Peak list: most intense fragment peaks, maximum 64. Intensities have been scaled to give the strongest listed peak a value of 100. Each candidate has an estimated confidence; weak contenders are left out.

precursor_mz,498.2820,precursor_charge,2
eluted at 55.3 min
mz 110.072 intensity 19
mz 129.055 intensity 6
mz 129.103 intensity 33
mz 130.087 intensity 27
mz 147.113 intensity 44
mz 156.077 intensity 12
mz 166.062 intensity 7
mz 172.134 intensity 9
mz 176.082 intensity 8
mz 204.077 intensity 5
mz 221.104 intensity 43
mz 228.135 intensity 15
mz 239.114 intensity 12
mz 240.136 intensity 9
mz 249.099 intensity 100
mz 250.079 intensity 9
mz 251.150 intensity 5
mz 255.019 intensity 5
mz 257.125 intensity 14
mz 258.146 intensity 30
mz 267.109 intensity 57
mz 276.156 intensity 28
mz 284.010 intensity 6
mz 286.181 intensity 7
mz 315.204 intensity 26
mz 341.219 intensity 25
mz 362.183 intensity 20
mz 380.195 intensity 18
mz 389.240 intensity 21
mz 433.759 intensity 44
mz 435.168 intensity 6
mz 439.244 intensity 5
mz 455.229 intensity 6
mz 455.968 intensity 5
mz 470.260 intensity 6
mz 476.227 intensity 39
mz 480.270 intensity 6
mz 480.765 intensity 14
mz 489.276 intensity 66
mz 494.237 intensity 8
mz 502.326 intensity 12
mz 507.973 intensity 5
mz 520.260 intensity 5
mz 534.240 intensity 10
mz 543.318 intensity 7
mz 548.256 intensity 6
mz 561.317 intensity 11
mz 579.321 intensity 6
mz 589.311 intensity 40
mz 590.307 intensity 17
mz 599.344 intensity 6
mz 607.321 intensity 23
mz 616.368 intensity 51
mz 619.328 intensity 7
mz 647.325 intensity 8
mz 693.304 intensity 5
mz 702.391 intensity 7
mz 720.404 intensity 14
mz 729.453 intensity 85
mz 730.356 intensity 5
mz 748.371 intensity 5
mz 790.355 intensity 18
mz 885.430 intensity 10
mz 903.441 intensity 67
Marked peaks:
H immonium 110.07
y1-H2O 129.10
y1-NH3 130.09
y1 147.11
internal-LN 228.14
a2 239.11
b2-H2O 249.10
internal-HL 251.15
y2-H2O 258.15
b2 267.11
y2 276.16
internal-LNL 341.22
b3-H2O 362.18
b3 380.20
y3 389.24
y7++ 433.76
internal-NLLE 470.26
b4-H2O 476.23
precursor-H2O++ 489.28
b4 494.24
y4 502.33
b5-H2O 589.31
y5-NH3 599.34
b5 607.32
y5 616.37
b6-H2O 702.39
b6 720.40
y6 729.45
Putative IDs:
1. EHLNLLEK | 0.99
Modifications: none | Theoretical neutral mass: 994.5447 Da | Share of listed intensity explained: 68% | Precursor neutral mass: 994.549 Da | Residues the ladder does not order: none

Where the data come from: The biological source of the sample is Homo sapiens. Peptides were fragmented with HCD.